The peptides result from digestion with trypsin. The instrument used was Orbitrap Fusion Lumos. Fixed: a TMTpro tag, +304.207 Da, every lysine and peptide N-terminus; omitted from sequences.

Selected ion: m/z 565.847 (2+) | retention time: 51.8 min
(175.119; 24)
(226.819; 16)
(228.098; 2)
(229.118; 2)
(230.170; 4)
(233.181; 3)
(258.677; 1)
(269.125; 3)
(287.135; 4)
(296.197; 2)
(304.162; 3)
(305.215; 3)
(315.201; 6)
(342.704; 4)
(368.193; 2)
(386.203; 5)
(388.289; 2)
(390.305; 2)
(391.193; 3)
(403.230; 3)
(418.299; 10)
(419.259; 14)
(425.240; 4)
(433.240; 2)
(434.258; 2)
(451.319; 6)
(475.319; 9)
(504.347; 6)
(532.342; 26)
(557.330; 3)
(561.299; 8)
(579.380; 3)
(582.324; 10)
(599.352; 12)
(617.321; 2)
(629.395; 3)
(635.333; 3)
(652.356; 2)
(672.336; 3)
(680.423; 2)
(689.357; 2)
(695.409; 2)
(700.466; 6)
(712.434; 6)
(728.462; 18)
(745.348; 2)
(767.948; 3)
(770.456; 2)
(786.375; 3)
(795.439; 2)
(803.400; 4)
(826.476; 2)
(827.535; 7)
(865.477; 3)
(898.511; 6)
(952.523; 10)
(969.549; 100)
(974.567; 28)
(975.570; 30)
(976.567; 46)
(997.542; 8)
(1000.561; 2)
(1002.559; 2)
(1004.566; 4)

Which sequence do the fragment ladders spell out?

With m/z 565.847 and charge 2+, the precursor has a neutral mass of 1129.679 Da.

Here is the y series, read from the C-terminus and starting from water plus a proton (19.018):
y1 175.119: +156.101 = R
y2 304.162: +129.043 = E
y3 403.230: +99.068 = V
y5 599.352: +196.122 = possibly P + V
y6 712.434: +113.082 = L/I
Gap from the last y ion to MH+: 418.25 = N with the terminal +304.21

From a start of one proton (1.007), the b ions read from the N-terminal end:
b1 419.259: +418.252 = N with the terminal +304.21
b2 532.342: +113.083 = L/I
b3 629.395: +97.053 = P
b4 728.462: +99.067 = V
b5 827.535: +99.073 = V
What remains between the final b ion and the whole peptide (MH+, less water)? 285.14 = possibly E + R, or V + W

The assignment is NLPVVER, and calculation gives its mass as 1129.678 Da. Telling L from I takes more than these masses.

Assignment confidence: almost certain
Assignments:
m/z 532.342: b2
m/z 175.119: y1
m/z 728.462: b4
m/z 419.259: b1
m/z 599.352: y5
m/z 582.324: y5-NH3
m/z 827.535: b5
m/z 712.434: y6
m/z 504.347: a2
m/z 700.466: a4
m/z 386.203: y3-NH3
m/z 287.135: y2-NH3
m/z 425.240: int(PVVE)
m/z 305.215: cleaved tag
m/z 557.330: parent-NH3++
m/z 403.230: y3
m/z 304.162: y2
m/z 629.395: b3
m/z 296.197: int(PVV)
m/z 695.409: y6-NH3